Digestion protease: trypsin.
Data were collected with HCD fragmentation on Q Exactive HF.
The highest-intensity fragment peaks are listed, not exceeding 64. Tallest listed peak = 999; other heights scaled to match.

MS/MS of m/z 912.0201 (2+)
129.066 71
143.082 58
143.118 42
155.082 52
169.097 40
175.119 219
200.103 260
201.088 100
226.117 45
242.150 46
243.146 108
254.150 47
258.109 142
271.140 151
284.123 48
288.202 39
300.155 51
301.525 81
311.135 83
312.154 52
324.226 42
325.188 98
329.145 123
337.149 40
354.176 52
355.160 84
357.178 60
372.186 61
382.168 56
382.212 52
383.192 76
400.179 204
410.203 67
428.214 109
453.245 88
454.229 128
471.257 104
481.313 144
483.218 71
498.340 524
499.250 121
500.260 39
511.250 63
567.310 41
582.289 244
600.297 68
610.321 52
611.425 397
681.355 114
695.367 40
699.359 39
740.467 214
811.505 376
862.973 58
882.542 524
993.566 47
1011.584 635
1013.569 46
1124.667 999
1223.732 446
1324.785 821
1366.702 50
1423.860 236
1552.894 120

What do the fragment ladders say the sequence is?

Precursor (2+) at m/z 912.0201: neutral mass 1822.026 Da.

Beginning at water plus a proton (19.018), read the y ions from the C-terminus:
y1 175.119: +156.101 = R
y2 288.202: +113.083 = L/I
y4 498.340: +210.138 = perhaps L/I + P (order unknown)
y5 611.425: +113.085 = L/I
y6 740.467: +129.042 = E
y7 811.505: +71.038 = A
y8 882.542: +71.037 = A
y9 1011.584: +129.042 = E
y10 1124.667: +113.083 = L/I
y11 1223.732: +99.065 = V
y12 1324.785: +101.053 = T
y13 1423.860: +99.075 = V
y14 1552.894: +129.034 = E
What is left from the last y ion to MH+: 270.14 = perhaps N + R (order unknown)

For the b series, read from the N-terminus and start from a proton (1.007):
b2 143.082: +142.075 = maybe A + A
b3 200.103: +57.021 = G
b4 271.140: +71.037 = A
b5 400.179: +129.039 = E
b6 499.250: +99.071 = V
b7 600.297: +101.047 = T

Partial sequence: <gap 142.075>GAEVTVLEAAEL<gap 210.138>LR. Leu and Ile weigh the same, so both are written L.

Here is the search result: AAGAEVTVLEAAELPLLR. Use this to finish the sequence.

Gap 142.075 -> AA (142.074)
Gap 210.138 -> PL (210.137)
The peptide's calculated mass is 1822.020 Da.

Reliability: very strong, 99%
Annotated peaks: y1 = 175.119, y2 = 288.202, y4 = 498.340, y5 = 611.425, y6 = 740.467, y7 = 811.505, y8 = 882.542, y9 = 1011.584, y10 = 1124.667, y11 = 1223.732, y12 = 1324.785, y13 = 1423.860, y14 = 1552.894, b2 = 143.082, b3 = 200.103, b4 = 271.140, b5 = 400.179, b6 = 499.250, b7 = 600.297, y4-NH3 = 481.313, y9-H2O = 993.566, b5-H2O = 382.168, b7-H2O = 582.289, b8-H2O = 681.355, a4 = 243.146, a5 = 372.186, a6 = 471.257, int. AG = 129.066, int. AE = 201.088, int. GAE = 258.109, int. AEV = 300.155, int. LPL = 324.226, int. AGAE = 329.145, int. GAEV = 357.178